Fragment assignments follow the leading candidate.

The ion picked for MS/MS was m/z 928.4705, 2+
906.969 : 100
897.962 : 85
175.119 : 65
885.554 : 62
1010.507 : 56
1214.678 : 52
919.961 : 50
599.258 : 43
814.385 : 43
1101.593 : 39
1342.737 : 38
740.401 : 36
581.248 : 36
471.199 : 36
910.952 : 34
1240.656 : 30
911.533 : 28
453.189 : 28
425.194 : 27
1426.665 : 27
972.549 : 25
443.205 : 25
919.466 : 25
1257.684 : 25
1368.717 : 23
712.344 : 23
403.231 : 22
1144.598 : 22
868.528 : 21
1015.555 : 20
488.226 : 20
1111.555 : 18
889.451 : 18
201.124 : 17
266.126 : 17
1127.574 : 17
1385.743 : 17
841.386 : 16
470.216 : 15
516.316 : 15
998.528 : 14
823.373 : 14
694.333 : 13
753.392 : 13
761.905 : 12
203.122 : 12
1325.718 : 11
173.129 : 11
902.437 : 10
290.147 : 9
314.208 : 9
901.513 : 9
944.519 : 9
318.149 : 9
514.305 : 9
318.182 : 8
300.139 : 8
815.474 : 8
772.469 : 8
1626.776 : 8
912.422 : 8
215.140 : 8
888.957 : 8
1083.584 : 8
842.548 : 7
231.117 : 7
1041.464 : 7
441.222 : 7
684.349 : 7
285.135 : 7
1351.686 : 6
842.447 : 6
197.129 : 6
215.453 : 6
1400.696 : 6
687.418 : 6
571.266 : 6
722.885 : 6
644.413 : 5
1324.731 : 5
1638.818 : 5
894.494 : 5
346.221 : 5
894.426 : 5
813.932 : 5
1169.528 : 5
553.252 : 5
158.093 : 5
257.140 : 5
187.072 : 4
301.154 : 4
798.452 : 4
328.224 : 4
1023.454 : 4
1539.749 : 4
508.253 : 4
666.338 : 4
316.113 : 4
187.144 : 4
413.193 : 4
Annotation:
175.119  y1
290.147  y2
403.231  y3
516.316  y4
687.418  y5
815.474  y6
944.519  y7
1015.555  y8
1144.598  y9
1257.684  y10
1385.743  y11
761.905  y12^2+
187.072  b2
471.199  b4
599.258  b5
712.344  b6
841.386  b7
912.422  b8
1041.464  b9
1169.528  b10
158.093  y1-NH3
798.452  y6-NH3
998.528  y8-NH3
1127.574  y9-NH3
1240.656  y10-NH3
1368.717  y11-NH3
753.392  y12-NH3^2+
453.189  b4-H2O
581.248  b5-H2O
694.333  b6-H2O
823.373  b7-H2O
1023.454  b9-H2O
443.205  a4
571.266  a5
684.349  a6
919.466  prec-H2O^2+
919.961  prec-NH3^2+
413.193  internal FHQ
470.216  internal GFHQ
508.253  internal HQLE
Candidates:
1) EGFHQLEAEQK(+43.01)ILDR	90%
Calculated mass: 1854.9224 Da | Precursor mass error: +2.2 ppm | Explained intensity: 41% | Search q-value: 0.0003 | Stretches of unproven order: E1-G2

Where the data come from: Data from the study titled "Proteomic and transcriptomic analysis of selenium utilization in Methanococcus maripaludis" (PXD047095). Sample organism: Methanococcus maripaludis. The sample: strain: JJ (DSM 2067); genome: CP026606; material: cells; medium: McSe medium. Protease used: trypsin. Setup: Q Exactive, HCD.